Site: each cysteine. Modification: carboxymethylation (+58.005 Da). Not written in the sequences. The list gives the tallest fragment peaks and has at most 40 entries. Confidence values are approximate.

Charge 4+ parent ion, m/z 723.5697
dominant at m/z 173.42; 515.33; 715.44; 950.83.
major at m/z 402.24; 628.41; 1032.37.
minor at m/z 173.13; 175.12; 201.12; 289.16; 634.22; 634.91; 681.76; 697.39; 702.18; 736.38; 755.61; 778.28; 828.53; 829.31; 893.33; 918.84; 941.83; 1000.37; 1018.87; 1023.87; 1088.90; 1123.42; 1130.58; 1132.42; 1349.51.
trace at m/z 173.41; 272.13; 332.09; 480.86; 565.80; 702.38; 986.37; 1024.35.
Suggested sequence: CCTKPESERM[+15.9949]PCTEDYLSLILNR
Estimated confidence: 90%
Modifications: oxidation on M10 | Formula: C118H191N31O45S4 | Precursor mass error: +0.1 ppm | Intensity explained: 71% | Bonds covered: 9 of 22 | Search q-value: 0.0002 | Source protein: Albumin (ALB, P02769) | Residues: 460-482 | Organism: Bos taurus | Neutral mass: 2890.250 Da | Residues the ladder does not order: C1-E14
Assignments: 173.13 (int(LS-CO)), 175.12 (y1), 201.12 (int(LS)), 272.13 (y2-NH3), 289.16 (y2), 402.24 (y3), 515.33 (y4), 628.41 (y5), 634.22 (b15+++), 715.44 (y6), 828.53 (y7), 893.33 (b14++), 941.83 (b15-H2O++), 950.83 (b15++), 1032.37 (b16++), 1088.90 (b17++), 1123.42 (b18-H2O++), 1132.42 (b18++)

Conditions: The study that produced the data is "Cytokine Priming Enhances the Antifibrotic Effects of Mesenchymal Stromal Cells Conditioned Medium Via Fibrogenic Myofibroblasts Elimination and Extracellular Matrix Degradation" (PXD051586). The sample under study is from Homo sapiens. The sample: strain: adipose-derived mesenchymal stromal cells; material: conditioned medium; treatment: none (resting); extract: proteins retained on 3 kDa filter. Cleavage enzyme: trypsin. Measurements were performed with Orbitrap Fusion as the instrument.